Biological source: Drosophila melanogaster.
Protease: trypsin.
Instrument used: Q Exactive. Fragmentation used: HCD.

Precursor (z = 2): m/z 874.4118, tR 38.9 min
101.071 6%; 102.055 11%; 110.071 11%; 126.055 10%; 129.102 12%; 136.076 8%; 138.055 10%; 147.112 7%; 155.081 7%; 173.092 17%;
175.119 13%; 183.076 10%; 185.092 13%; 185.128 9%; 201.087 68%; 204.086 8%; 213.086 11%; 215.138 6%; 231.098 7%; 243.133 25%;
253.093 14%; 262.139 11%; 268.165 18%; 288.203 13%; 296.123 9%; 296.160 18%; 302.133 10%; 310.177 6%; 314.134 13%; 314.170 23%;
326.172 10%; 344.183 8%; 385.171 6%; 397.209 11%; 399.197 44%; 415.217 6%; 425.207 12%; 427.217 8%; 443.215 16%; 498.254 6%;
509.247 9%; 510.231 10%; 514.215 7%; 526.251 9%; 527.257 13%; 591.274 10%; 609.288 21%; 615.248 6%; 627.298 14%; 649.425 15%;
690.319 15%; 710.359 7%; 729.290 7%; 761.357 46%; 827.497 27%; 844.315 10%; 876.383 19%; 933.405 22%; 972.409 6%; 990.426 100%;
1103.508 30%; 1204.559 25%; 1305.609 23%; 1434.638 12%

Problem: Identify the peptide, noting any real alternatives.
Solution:
1) EAIETTIGGN(deam)AYQHDK, probability 99%

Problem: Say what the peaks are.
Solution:
m/z 990.426: y9
m/z 201.087: b2
m/z 761.357: y6
m/z 399.197: y3
m/z 1103.508: y10
m/z 1204.559: y11
m/z 243.133: internal IE
m/z 314.170: b3
m/z 1305.609: y12
m/z 933.405: y8
m/z 876.383: y7
m/z 296.160: b3-H2O
m/z 173.092: a2
m/z 443.215: b4
m/z 690.319: y5
m/z 253.093: internal HD
m/z 627.298: b6-H2O
m/z 527.257: y4
m/z 129.102: y1-H2O
m/z 425.207: b4-H2O
m/z 1434.638: y13
m/z 213.086: internal ET-H2O
m/z 102.055: a1
m/z 262.139: y2
m/z 110.071: immonium H
m/z 183.076: b2-H2O
m/z 510.231: y4-NH3
m/z 326.172: internal IET-H2O
m/z 509.247: y4-H2O
m/z 526.251: b5-H2O
m/z 185.128: internal AI
m/z 136.076: immonium Y
m/z 344.183: internal IET
m/z 147.112: y1
m/z 231.098: internal ET
m/z 101.071: immonium Q
m/z 972.409: y9-H2O
m/z 215.138: internal TI
m/z 415.217: a4